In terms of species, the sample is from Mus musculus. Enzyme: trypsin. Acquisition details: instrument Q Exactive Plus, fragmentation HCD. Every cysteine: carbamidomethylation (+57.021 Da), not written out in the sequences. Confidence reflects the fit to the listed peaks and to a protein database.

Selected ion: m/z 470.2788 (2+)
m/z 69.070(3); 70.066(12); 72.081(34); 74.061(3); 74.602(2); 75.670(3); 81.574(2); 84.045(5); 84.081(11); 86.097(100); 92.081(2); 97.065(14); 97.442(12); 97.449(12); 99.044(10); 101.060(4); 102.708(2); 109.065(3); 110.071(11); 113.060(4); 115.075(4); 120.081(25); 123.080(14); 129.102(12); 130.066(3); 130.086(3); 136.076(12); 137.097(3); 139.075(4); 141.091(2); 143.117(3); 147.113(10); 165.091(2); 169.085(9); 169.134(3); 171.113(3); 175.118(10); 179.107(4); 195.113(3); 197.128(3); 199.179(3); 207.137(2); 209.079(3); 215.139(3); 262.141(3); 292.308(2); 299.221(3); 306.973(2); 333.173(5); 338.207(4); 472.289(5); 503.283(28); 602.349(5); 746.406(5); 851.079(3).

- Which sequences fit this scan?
  (pyro)-QLLVGLADK
Match probability: 99%

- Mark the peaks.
  86.097 -> imm L/I; 72.081 -> imm V; 503.283 -> y5; 129.102 -> y1-H2O; 84.081 -> imm K-NH3; 147.113 -> y1; 602.349 -> y6; 84.045 -> a1; 333.173 -> y3; 338.207 -> b3; 171.113 -> int(GL); 143.117 -> int(GL-CO); 130.086 -> y1-NH3; 197.128 -> a2; 262.141 -> y2

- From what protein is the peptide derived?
  Sorting nexin-30 (Snx30, Q8CE50), residues 403 to 411.

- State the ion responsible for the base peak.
  The ion at m/z 86.097 is imm L/I, corresponding to the immonium ion of leucine or isoleucine.